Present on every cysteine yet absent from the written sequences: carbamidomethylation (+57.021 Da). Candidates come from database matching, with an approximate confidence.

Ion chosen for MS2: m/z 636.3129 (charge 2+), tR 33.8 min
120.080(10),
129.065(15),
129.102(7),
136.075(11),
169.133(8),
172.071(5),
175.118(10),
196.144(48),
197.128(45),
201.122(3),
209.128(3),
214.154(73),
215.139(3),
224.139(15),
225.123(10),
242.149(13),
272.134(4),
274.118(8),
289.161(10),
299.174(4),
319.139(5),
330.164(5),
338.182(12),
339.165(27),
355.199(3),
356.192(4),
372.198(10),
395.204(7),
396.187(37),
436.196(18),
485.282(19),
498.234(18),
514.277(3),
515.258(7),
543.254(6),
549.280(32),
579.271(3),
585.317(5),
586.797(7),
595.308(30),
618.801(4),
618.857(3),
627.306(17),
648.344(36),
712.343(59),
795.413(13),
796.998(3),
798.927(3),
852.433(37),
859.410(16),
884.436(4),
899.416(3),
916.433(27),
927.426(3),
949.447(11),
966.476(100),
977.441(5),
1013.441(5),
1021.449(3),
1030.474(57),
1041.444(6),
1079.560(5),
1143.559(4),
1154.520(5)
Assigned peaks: 120.08 -> imm F | 136.08 -> imm Y | 172.07 -> internal NG | 175.12 -> y(1) | 214.15 -> a(2) | 224.14 -> b(2)-H2O | 225.12 -> b(2)-NH3 | 242.15 -> b(2) | 272.13 -> y(2)-NH3 | 289.16 -> y(2) | 319.14 -> internal NGF | 338.18 -> b(3)-H2O | 339.17 -> b(3)-NH3 | 356.19 -> b(3) | 372.20 -> y(3)-CH4SO | 395.20 -> b(4)-H2O | 396.19 -> b(4)-NH3 | 436.20 -> y(3) | 485.28 -> y(4)-CH4SO | 543.25 -> b(5)-NH3 | 549.28 -> y(4) | 627.31 -> parent-H2O(2+) | 648.34 -> y(5)-CH4SO | 712.34 -> y(5) | 795.41 -> y(6)-CH4SO | 852.43 -> y(7)-CH4SO | 859.41 -> y(6) | 916.43 -> y(7) | 966.48 -> y(8)-CH4SO | 1013.44 -> y(8)-NH3 | 1030.47 -> y(8) | 1079.56 -> y(9)-CH4SO | 1143.56 -> y(9)
Likeliest peptide: QINGFYLM[+15.9949]NR, very high, 99%
Mods: oxidation on M8
Formula: C56H86N16O16S
Calculated mass: 1270.6128 Da
Precursor mass error: -1.3 ppm
Cleavages seen: 9 of 9
Organism: Flavobacterium johnsoniae
Residues the ladder does not order: none

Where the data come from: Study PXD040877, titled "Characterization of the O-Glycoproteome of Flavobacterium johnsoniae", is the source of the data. Organism of origin: Flavobacterium johnsoniae UW101. Experimental condition: strain: UW101; extract: SDS-PAGE gel bands, trypsin digest. Digestion was done with trypsin. Spectrometer: Orbitrap Fusion Lumos.